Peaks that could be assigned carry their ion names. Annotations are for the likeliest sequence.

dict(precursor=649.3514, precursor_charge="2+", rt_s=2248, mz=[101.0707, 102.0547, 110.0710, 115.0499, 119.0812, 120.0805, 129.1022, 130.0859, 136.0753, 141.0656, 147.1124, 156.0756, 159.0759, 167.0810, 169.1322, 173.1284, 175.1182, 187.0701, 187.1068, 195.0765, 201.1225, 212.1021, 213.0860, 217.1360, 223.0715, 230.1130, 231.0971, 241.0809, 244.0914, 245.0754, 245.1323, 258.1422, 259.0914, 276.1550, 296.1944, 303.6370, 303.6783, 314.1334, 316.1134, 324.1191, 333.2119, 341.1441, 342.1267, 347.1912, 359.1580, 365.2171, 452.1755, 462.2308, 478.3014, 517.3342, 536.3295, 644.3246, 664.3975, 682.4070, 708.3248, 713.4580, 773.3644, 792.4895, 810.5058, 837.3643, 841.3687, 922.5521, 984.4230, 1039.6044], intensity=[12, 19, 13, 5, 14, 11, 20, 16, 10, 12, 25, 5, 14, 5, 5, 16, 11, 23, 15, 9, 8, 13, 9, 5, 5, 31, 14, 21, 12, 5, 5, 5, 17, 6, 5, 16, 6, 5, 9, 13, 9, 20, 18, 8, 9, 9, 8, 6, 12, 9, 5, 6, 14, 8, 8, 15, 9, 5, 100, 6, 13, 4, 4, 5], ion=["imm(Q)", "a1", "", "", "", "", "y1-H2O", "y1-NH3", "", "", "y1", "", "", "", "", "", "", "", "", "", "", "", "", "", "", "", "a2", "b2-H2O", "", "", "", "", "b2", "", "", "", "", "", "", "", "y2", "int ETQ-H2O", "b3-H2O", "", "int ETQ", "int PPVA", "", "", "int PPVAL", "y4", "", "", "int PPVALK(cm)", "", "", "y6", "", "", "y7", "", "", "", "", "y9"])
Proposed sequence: EETQPPVALK(cm)K
Estimated confidence: likely, 75%
Other candidates: something unlisted - unlikely, 25%

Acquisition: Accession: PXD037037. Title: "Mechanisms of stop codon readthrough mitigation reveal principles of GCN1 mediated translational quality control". Species in the dataset: Caenorhabditis elegans and Homo sapiens. The protease used was trypsin. Instrument = Q Exactive HF; fragmentation = HCD.